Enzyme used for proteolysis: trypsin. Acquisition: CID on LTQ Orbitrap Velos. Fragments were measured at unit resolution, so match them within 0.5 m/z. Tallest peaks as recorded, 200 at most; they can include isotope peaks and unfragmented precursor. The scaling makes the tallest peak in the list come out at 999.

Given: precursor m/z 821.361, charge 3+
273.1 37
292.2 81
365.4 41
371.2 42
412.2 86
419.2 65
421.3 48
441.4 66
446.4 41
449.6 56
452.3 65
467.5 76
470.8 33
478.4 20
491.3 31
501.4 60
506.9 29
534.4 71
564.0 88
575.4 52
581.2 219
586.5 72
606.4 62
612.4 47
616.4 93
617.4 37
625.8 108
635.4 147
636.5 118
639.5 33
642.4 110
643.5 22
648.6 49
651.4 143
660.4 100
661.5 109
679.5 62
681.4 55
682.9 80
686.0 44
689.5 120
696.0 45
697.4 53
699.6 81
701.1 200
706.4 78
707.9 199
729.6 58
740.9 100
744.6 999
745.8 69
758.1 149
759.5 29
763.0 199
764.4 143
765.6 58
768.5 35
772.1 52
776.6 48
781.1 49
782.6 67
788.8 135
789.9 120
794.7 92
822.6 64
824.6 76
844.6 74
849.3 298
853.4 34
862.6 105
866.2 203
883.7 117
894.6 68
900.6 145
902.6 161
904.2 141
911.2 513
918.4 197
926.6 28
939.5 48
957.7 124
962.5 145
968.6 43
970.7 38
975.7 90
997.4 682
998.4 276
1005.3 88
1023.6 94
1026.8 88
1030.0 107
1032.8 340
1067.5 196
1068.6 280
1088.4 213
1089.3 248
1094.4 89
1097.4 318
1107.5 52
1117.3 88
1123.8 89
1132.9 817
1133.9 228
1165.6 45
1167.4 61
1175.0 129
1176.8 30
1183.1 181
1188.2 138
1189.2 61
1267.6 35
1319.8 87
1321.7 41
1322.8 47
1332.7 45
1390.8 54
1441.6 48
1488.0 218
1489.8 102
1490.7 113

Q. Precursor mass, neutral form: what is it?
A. Applying (m/z − 1.00728) × 3 yields 2461.061 Da.

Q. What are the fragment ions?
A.
- 635.4: y7
- 764.4: y8
- 1067.5: y11
- 1319.8: y13
- 660.4: y13^2
- 1390.8: y14
- 696.0: y14^2
- 744.6: y15^2
- 911.2: y18^2
- 968.6: y19^2
- 997.4: y20^2
- 1032.8: y21^2
- 1097.4: y22^2
- 1132.9: y23^2
- 1183.1: y24^2
- 642.4: b7
- 862.6: b9
- 975.7: b10
- 962.5: y10-H2O
- 452.3: b5-H2O
- 681.4: b8-H2O
- 689.5: b14-H2O^2
- 643.5: b7 isotope
- 765.6: y8 isotope

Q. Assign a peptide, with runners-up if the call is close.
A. PTAEAGDGYLPAHDSSEETSAGSGR
Chance of being right: 0.99